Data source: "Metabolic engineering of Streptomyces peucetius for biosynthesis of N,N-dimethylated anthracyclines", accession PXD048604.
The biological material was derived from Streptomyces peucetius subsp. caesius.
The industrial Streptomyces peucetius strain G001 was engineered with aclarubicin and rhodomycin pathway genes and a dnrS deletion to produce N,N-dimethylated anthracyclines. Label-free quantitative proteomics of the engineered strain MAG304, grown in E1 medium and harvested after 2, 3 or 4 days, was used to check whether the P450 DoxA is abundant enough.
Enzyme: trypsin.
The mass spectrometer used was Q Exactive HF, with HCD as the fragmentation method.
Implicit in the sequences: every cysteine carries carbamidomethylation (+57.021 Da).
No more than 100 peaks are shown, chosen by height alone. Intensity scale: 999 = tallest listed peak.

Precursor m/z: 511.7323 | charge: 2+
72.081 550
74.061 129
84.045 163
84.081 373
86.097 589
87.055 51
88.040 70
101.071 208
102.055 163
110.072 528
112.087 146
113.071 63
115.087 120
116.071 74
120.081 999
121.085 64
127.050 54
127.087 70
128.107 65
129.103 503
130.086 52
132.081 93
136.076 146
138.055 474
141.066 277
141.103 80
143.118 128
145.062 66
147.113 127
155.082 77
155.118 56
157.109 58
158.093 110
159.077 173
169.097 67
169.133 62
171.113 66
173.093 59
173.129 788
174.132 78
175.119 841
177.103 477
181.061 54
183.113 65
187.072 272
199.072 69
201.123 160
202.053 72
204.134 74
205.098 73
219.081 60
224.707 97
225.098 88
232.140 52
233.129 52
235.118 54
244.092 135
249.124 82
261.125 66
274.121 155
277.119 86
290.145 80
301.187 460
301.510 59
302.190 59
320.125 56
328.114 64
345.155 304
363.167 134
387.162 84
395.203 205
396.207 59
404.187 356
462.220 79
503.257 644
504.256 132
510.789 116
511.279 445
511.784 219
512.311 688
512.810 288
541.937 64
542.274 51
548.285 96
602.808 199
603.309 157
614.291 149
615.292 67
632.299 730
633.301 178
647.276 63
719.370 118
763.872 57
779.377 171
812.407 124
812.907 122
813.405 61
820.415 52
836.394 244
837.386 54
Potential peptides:
1. AN(+0.98)GFEVNDR | 98%
Calculated monoisotopic mass: 1021.4465 Da; Precursor error: +3.5 ppm; Intensity explained: 36%; Backbone bonds with an ion: 7 of 8; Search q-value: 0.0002; From protein: Lsr2 family protein (OGH68_20570, A0ABY6IBP0); Protein positions: 87-95; Species: Streptomyces peucetius; Measured neutral mass: 1021.450 Da; Order not shown by the fragments: A1-N2
Matched peaks: immonium F at 120.081 | y(1)+ at 175.119 | y(5)+ at 632.299 | y(4)+ at 503.257 | immonium V at 72.081 | y(3)+ at 404.187 | b(2)+ at 187.072 | y(7)+ at 836.394 | y(5)+ isotope at 633.301 | a(2)+ at 159.077 | y(6)+ at 779.377 | immonium E at 102.055 | immonium E-H2O at 84.045 | y(5)-H2O+ at 614.291 | immonium R-NH3 at 112.087 | b(3)+ at 244.092 | y(4)+ isotope at 504.256 | y(1)-NH3+ at 158.093 | y(3)-NH3+ at 387.162 | y(2)+ at 290.145 | immonium D at 88.040 | y(5)-H2O+ isotope at 615.292 | immonium F isotope at 121.085 | y(1)-H2O+ at 157.109 | N(+0.98)GF internal at 320.125 | immonium N at 87.055